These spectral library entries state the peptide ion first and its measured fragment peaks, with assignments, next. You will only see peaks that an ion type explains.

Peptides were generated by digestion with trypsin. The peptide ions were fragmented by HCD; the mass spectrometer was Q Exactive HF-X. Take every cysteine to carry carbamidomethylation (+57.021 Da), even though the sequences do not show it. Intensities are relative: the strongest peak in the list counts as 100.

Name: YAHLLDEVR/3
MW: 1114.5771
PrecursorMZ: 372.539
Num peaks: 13
102.0567 11 immonium E
110.0730 36 immonium H
136.0776 100 immonium Y
175.1213 31 y1+
274.1908 47 y2+
322.1913 18 int(AHL)
403.2353 31 y3+
441.2505 16 y7++
476.7706 14 y8++
485.2608 11 b4+
518.2631 47 y4+
631.3505 26 y5+
744.4346 37 y6+
Reliability: 99%

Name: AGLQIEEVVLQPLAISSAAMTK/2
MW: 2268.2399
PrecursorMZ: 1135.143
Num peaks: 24
213.1628 8 int(VL)
242.1536 17 b3+
299.1749 15 int(GLQ)
370.2146 22 b4+
450.2435 8 y4+
455.3009 12 a5+
483.2998 17 b5+
612.3438 10 b6+
695.3502 21 y7+
741.3837 17 b7+
812.4612 7 a8+
822.4386 9 b8-H2O+
840.4559 37 b8+
879.4698 9 y9+
939.5257 29 b9+
1052.6091 14 b10+
1071.5988 9 y11-H2O+
1089.6119 100 y11+
1200.6499 21 y12-NH3+
1217.6727 32 y12+
1330.7561 40 y13+
1429.8235 29 y14+
1528.8817 12 y15+
1529.8828 12 y15+ iso1
Reliability: 99%